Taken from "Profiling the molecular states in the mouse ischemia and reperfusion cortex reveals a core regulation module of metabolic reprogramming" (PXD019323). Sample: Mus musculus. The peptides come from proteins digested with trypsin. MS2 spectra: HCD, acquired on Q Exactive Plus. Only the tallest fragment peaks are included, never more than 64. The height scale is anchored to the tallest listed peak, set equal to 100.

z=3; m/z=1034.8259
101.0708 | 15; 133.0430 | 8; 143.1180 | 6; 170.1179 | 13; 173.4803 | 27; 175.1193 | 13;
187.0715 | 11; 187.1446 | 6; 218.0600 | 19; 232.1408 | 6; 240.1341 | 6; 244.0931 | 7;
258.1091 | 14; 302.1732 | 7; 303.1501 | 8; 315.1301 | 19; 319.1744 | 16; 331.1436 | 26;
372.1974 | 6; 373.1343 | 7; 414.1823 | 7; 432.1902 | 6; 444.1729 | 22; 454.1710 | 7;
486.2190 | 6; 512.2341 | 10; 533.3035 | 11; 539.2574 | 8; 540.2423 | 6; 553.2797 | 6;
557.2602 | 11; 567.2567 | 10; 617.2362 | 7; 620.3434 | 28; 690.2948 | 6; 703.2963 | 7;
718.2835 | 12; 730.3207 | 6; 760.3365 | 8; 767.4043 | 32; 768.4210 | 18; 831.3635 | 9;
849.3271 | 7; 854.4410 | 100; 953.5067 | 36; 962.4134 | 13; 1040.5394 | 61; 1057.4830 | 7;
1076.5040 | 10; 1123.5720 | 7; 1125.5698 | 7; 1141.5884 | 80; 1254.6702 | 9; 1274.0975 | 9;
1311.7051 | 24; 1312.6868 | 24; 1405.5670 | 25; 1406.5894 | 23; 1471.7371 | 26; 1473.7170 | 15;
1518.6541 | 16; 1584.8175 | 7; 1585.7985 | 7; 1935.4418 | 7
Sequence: ADQELMTYSHDNIIC(+57.02)GITSVSFSK(+86.04)SGR
Conf.: 90%
Close rivals: none found
Theoretical neutral mass: 3101.4434 Da
Precursor mass error: +4.0 ppm
Intensity explained: 69%
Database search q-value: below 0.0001
From protein: Guanine nucleotide-binding protein G(I)/G(S)/G(T) subunit beta-1 (Gnb1, P62874)
Taxon: Mus musculus
Measured neutral mass: 3101.456 Da
Assignments:
101.0708  imm Q
133.0430  imm C(cam)
175.1193  y1
187.0715  b2
218.0600  internal C(+57.02)G
232.1408  y2
244.0931  internal DQ
258.1091  internal QE
302.1732  internal SK(+86.04)
315.1301  b3
319.1744  y3
331.1436  internal IC(+57.02)G
373.1343  internal DQE
432.1902  internal C(+57.02)GIT
444.1729  b4
454.1710  internal SHDN
486.2190  internal DQEL
533.3035  y4
557.2602  b5
620.3434  y5
703.2963  b12++
767.4043  y6
854.4410  y7
953.5067  y8
1040.5394  y9
1123.5720  y10-H2O
1141.5884  y10
1254.6702  y11
1311.7051  y12
1405.5670  b12
1471.7371  y13
1518.6541  b13
1584.8175  y14